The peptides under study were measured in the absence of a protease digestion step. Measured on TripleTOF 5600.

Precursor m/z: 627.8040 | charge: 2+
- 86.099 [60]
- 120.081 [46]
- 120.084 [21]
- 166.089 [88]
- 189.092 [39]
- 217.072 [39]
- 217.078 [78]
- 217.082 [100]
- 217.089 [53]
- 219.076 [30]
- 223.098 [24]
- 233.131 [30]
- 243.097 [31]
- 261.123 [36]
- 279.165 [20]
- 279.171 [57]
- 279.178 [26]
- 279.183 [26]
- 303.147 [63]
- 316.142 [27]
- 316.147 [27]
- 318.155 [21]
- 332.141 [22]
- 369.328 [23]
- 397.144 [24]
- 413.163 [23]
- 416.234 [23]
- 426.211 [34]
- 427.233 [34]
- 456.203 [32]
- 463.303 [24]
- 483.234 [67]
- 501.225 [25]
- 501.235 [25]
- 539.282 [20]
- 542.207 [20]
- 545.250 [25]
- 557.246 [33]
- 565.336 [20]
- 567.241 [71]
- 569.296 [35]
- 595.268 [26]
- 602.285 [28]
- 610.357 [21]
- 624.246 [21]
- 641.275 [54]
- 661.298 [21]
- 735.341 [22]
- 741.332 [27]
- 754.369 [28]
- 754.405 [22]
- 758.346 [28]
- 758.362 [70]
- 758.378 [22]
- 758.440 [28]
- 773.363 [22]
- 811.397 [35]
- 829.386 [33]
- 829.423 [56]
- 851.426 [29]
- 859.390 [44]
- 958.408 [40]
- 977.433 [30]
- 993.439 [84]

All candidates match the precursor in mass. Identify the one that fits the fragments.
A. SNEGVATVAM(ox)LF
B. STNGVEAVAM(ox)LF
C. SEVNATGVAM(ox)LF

C fits best.

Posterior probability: 0.99
Peak annotations: 86.099 -> immonium L/I | 120.081 -> immonium F | 166.089 -> y1 | 189.092 -> a2 | 217.082 -> b2 | 279.171 -> y2 | 316.147 -> b3 | 318.155 -> internal VAM(ox) | 413.163 -> b4-17 | 426.211 -> y3 | 483.234 -> b5-18 | 501.235 -> b5 | 602.285 -> b6 | 641.275 -> b7-18 | 741.332 -> b8-17 | 754.369 -> y7 | 758.362 -> b8 | 811.397 -> b9-18 | 829.423 -> b9 | 958.408 -> b10-18